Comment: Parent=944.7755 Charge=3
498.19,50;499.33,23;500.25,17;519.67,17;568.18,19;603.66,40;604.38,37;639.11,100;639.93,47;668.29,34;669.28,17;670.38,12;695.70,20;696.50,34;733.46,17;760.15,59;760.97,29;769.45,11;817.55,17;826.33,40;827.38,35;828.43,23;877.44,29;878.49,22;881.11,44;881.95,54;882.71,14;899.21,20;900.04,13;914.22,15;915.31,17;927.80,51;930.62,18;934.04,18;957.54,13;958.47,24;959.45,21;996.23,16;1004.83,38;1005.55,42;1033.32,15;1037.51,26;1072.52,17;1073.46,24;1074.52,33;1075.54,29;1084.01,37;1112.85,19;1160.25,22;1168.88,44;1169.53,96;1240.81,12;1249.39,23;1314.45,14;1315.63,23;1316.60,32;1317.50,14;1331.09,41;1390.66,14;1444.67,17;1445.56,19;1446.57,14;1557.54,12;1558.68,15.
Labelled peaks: y3 498.19, y5 668.29, y6 769.45, y7 826.33, y8 957.54, y9 1072.52, y11 1314.45, b7 877.44, b8 1037.51, b11++ 639.11, b12++ 695.70, b13++ 760.15, b15++ 881.11, y5 isotope 669.28
Top hit: [TMT6plex]-PGHGIADC[Carbamidomethyl]PAALENQDMGTGIC[Carbamidomethyl]YR
Posterior probability: 0.99
Alternatives: none
Modifications: a TMT 6/10/11-plex tag on the N-terminus, carbamidomethylation on C8 and carbamidomethylation on C22
Elemental formula: C115[13C]4H187N34[15N]O39S3
Bonds covered: 11 of 23
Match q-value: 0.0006

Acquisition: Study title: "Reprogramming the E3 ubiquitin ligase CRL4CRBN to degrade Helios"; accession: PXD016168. The analysed material came from Homo sapiens. Conditions of this sample: run type: fraction series; strain: Jurkat; material: cells; health: T-cell acute lymphoblastic leukemia cell line; time: 4 hours; tmt channels: vehicle (DMSO) x3, ALV1 1 µM, ALV2 1 µM; fraction: 7. Protease for the digest: trypsin. How were the spectra acquired? On Orbitrap Fusion Lumos, using CID. Low-resolution MS/MS; allow 0.5 m/z on fragment masses.